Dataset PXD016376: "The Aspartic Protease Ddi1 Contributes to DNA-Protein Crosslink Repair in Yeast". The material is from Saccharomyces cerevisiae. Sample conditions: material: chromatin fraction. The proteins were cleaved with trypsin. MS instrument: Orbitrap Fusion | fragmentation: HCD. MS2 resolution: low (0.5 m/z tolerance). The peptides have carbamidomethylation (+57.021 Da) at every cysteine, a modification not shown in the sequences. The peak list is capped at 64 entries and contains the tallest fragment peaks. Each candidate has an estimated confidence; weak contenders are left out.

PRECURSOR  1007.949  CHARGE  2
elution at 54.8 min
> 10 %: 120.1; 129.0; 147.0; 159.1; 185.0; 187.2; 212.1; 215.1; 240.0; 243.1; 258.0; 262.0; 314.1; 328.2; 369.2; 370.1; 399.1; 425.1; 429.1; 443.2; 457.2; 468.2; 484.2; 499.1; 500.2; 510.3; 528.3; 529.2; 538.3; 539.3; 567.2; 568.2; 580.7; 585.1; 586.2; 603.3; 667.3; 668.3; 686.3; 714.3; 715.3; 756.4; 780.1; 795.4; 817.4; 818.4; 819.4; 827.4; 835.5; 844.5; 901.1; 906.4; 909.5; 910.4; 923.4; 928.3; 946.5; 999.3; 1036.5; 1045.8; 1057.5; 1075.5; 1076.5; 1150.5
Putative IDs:
1) EQEDTFDNLQQEIYDK	high
Calculated mass: 2013.8803 Da | Matched intensity: 28% | Cleavages seen: 11 of 15 | Stretches of unproven order: E1-Q2, E3-T5, F6-D7
Fragment annotation: y3 425.1; b2-H2O 240.0; y4 538.3; b5-H2O 585.1; y7 923.4; b2 258.0; y2 262.0; y6 795.4; y5 667.3; y7-NH3 906.4; y1-H2O 129.0; y1 147.0; y8 1036.5; y9 1150.5; immonium F 120.1; b4-H2O 484.2; b5 603.3